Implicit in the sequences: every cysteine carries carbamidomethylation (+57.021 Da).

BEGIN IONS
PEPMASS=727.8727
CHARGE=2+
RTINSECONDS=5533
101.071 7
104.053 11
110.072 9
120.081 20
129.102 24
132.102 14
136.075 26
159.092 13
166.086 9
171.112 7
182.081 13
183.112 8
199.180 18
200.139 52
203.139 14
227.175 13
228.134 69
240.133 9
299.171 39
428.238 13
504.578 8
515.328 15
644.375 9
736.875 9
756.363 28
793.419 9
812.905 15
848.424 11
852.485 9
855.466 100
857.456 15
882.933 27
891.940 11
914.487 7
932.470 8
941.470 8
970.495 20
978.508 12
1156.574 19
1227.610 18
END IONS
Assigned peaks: y1 132.102; y4 515.328; y7 855.466; y7^2 428.238; y8 970.495; y9 1156.574; y10 1227.610; b2 228.134; b3 299.171; y2-18 227.175; a2 200.139; imm. Q 101.071; imm. W 159.092
Best hit: NLAWDPQDNRLL
Match probability: 0.99
Modified residues: none | Calculated mass: 1453.7314 Da | Precursor mass error: -0.4 ppm | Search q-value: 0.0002 | Protein: DmX-like protein 2 (DMXL2, Q8TDJ6) | Position in protein: 115-126 | Taxon: Homo sapiens

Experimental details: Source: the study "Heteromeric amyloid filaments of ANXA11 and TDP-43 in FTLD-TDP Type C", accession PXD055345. Sample: Homo sapiens. Cleaved with chymotrypsin. The measurements used Q Exactive Plus as the mass spectrometer and HCD for fragmentation.